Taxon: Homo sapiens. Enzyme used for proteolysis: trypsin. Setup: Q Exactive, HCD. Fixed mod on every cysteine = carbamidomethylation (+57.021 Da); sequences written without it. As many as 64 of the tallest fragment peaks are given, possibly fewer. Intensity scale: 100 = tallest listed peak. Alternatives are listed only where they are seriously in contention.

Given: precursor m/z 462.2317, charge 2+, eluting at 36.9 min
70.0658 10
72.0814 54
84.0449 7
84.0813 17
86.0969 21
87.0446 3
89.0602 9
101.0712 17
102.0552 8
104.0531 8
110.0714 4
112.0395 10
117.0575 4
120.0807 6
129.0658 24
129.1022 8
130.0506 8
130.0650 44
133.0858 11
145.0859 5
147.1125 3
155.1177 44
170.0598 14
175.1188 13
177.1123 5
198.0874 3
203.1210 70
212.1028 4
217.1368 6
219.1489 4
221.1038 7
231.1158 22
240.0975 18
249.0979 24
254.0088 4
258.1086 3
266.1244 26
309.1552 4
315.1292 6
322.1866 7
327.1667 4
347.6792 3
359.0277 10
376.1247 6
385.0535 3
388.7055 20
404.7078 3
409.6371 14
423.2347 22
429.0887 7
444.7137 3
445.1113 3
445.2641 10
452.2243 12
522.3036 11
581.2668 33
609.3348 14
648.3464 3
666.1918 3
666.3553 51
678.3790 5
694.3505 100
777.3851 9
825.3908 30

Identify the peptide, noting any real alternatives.
[Acetyl]-SQGSVTFR (prob. 0.99)

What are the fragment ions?
- 72.0814: V immonium
- 84.0449: Q-NH3 immonium
- 101.0712: Q immonium
- 102.0552: a_1
- 120.0807: F immonium
- 130.0506: b_1
- 175.1188: y_1
- 240.0975: b_2-H2O
- 258.1086: b_2
- 315.1292: b_3
- 322.1866: y_2
- 388.7055: y_7-H2O++
- 423.2347: y_3
- 522.3036: y_4
- 609.3348: y_5
- 648.3464: y_6-H2O
- 666.3553: y_6
- 777.3851: y_7-NH3

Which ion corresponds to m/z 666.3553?
The peak at m/z 666.3553 is assigned to y_6, which represents the last 6 residues (GSVTFR), charge 1+.

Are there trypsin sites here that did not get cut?
None.

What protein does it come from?
Zinc finger protein 140 (ZNF140, P52738), residues 2 to 9.